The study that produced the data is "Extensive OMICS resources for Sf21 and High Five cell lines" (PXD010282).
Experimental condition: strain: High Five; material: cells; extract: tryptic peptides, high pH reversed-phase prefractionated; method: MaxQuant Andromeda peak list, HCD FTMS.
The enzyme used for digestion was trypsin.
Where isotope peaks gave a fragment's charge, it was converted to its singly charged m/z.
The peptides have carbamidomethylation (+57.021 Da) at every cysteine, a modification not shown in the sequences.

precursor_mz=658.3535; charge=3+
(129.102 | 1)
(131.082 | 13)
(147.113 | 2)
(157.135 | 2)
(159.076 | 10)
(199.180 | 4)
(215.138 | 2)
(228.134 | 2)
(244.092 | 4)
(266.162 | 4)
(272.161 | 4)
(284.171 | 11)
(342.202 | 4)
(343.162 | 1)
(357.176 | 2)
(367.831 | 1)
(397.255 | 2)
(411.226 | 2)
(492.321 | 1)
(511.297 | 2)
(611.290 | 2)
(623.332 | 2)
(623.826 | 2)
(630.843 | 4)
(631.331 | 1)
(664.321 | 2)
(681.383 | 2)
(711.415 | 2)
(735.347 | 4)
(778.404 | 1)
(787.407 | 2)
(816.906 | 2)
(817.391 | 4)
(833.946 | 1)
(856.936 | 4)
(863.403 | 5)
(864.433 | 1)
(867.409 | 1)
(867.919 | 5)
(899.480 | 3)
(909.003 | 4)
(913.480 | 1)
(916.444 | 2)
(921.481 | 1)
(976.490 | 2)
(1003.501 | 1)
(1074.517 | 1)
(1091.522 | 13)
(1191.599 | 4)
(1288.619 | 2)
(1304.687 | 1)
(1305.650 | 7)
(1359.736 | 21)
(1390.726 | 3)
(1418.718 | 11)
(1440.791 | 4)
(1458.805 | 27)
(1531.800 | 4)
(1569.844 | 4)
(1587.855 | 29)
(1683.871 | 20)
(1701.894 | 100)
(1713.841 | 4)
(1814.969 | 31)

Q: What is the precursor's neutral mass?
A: With 1.00728 as the proton mass, (m/z − 1.00728) × 3 = 1972.039 Da.

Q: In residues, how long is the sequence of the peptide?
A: Peptide length = 17 residues.

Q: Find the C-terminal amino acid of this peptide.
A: Lysine, written K.

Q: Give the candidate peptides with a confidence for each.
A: SAINEVVTREYTVNLHK, firm

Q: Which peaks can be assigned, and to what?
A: 129.102 = y1-18, 131.082 = a2, 147.113 = y1, 159.076 = b2, 228.134 = int IN, 244.092 = int NE, 266.162 = y2-18, 272.161 = b3, 284.171 = y2, 343.162 = int NEV, 357.176 = int INE, 397.255 = y3, 511.297 = y4, 630.843 = y10(2+), 711.415 = y6, 899.480 = y15-17(2+), 1359.736 = y11, 1440.791 = y12-18, 1458.805 = y12, 1569.844 = y13-18, 1587.855 = y13, 1683.871 = y14-18, 1701.894 = y14, 1814.969 = y15